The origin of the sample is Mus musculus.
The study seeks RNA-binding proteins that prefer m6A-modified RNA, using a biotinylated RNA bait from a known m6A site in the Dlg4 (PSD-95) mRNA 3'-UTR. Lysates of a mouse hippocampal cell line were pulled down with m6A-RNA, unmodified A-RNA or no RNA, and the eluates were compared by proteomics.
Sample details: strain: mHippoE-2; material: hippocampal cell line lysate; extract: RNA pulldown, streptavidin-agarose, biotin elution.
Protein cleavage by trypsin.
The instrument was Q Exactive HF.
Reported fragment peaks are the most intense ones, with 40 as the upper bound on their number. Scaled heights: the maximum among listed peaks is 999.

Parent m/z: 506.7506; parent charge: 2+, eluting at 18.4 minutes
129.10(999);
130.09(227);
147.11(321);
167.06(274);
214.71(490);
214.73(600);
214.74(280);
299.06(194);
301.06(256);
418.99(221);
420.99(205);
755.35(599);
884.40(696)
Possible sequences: {"KESQEYTK": "90%"}
Modifications: none; Elemental formula: C43H69N11O17; Error: -0.6 ppm; Protein match: Phosphorylated adapter RNA export protein (Phax, Q9JJT9); Residues: 153-160; Precursor neutral mass: 1011.487 Da; Stretches of unproven order: S3-T7
Fragment matches:
129.10(999) = y1-H2O;
130.09(227) = y1-NH3;
147.11(321) = y1;
167.06(274) = unknown;
214.71(490) = unknown;
214.73(600) = unknown;
214.74(280) = unknown;
299.06(194) = unknown;
301.06(256) = unknown;
418.99(221) = unknown;
420.99(205) = unknown;
755.35(599) = y6;
884.40(696) = y7